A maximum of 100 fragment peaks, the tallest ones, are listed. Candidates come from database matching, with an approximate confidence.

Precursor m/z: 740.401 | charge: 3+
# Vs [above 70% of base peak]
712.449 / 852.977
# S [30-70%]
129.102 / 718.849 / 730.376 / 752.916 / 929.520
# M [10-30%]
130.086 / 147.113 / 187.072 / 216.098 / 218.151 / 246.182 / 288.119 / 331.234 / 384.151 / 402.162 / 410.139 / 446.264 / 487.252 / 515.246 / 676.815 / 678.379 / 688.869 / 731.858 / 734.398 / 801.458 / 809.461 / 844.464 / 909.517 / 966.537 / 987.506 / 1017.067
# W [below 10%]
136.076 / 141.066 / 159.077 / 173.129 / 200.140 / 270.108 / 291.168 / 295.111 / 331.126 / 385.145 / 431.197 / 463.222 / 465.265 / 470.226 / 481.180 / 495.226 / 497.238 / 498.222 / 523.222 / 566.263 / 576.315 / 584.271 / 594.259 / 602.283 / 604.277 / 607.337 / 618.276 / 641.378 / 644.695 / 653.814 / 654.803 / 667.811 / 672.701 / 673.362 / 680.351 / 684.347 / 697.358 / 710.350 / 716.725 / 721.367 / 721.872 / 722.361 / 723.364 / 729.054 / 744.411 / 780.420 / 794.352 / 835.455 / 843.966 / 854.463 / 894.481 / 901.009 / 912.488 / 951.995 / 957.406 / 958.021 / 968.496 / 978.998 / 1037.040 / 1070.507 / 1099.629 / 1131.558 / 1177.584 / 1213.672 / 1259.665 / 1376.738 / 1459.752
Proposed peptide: ADTNISIKYNGIQGNRVEVK (99%)
Chemical formula: C95H159N29O32
Calculated monoisotopic mass: 2218.1706 Da
Share of listed intensity explained: 60%
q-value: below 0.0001
Protein's organism: Methanococcus maripaludis
Precursor neutral mass: 2218.181 Da
Order not fixed by the main ion series: A1-D2, G14-E18
What each peak is: {"129.10": "y1-H2O", "130.09": "y1-NH3", "136.08": "imm(Y)", "147.11": "y1", "159.08": "a2", "187.07": "b2", "216.10": "int(TN)", "246.18": "y2", "270.11": "b3-H2O", "288.12": "b3", "331.13": "int(DTN)", "384.15": "b4-H2O", "402.16": "b4", "465.27": "y8 2+", "487.25": "a5", "497.24": "b5-H2O", "498.22": "b5-NH3", "515.25": "b5", "584.27": "b6-H2O", "602.28": "b6", "607.34": "y11 2+", "644.70": "y17 3+", "678.38": "y18 3+", "680.35": "y12-NH3 2+", "688.87": "y12 2+", "697.36": "b7-H2O", "734.40": "precursor-H2O 3+", "744.41": "y13-NH3 2+", "752.92": "y13 2+", "801.46": "y7", "809.46": "y14 2+", "843.97": "y15-H2O 2+", "844.46": "y15-NH3 2+", "852.98": "y15 2+", "901.01": "y16-NH3 2+", "909.52": "y16 2+", "912.49": "y8-NH3", "929.52": "y8", "958.02": "y17-NH3 2+", "966.54": "y17 2+", "979.00": "b18-NH3 2+", "987.51": "b18 2+", "1017.07": "y18 2+", "1037.04": "b19 2+", "1099.63": "y10", "1177.58": "b11", "1213.67": "y11", "1376.74": "y12"}

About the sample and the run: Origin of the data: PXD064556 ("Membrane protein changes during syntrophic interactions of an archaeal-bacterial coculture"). Species in the dataset: Nitratidesulfovibrio vulgaris str. Hildenborough and Methanococcus maripaludis S2. Recorded for this sample: treatment: monoculture; material: whole cells; medium: CCMA medium, anaerobic, 37 °C; time: stationary phase. enzyme=trypsin. Peptides were fragmented with HCD and the spectra were recorded on Orbitrap Exploris 480.